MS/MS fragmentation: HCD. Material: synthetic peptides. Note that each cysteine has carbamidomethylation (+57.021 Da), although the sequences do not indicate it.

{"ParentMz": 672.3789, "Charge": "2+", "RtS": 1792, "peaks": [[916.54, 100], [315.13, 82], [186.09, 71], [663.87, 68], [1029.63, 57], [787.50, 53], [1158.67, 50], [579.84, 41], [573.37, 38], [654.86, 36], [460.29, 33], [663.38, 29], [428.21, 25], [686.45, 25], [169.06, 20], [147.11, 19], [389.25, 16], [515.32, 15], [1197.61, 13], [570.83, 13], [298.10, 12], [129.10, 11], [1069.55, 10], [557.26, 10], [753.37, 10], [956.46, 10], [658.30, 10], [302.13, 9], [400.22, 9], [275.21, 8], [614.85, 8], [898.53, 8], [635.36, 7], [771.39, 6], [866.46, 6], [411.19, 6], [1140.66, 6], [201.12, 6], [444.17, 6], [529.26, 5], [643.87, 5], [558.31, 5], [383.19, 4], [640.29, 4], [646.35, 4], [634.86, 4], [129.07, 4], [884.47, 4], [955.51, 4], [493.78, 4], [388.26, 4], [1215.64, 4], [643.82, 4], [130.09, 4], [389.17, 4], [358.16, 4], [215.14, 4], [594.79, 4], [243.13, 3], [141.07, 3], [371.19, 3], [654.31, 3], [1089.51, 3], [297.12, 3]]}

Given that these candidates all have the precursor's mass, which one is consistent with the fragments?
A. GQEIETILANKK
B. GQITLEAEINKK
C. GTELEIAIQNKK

Option A.

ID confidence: secure, 99%
Ions assigned: 147.11 = y1, 275.21 = y2, 389.25 = y3, 460.29 = y4, 573.37 = y5, 686.45 = y6, 787.50 = y7, 916.54 = y8, 1029.63 = y9, 515.32 = y9 2+, 1158.67 = y10, 579.84 = y10 2+, 643.87 = y11 2+, 186.09 = b2, 315.13 = b3, 428.21 = b4, 557.26 = b5, 658.30 = b6, 771.39 = b7, 884.47 = b8, 955.51 = b9, 1069.55 = b10, 129.10 = y1-H2O, 130.09 = y1-NH3, 898.53 = y8-H2O, 1140.66 = y10-H2O, 570.83 = y10-H2O 2+, 634.86 = y11-H2O 2+, 635.36 = y11-NH3 2+, 169.06 = b2-NH3, 297.12 = b3-H2O, 298.10 = b3-NH3, 411.19 = b4-NH3, 640.29 = b6-H2O, 753.37 = b7-H2O, 866.46 = b8-H2O, 400.22 = a4, 529.26 = a5, 663.38 = precursor-H2O 2+, 663.87 = precursor-NH3 2+, 215.14 = internal TI, 243.13 = internal EI, 371.19 = internal QEI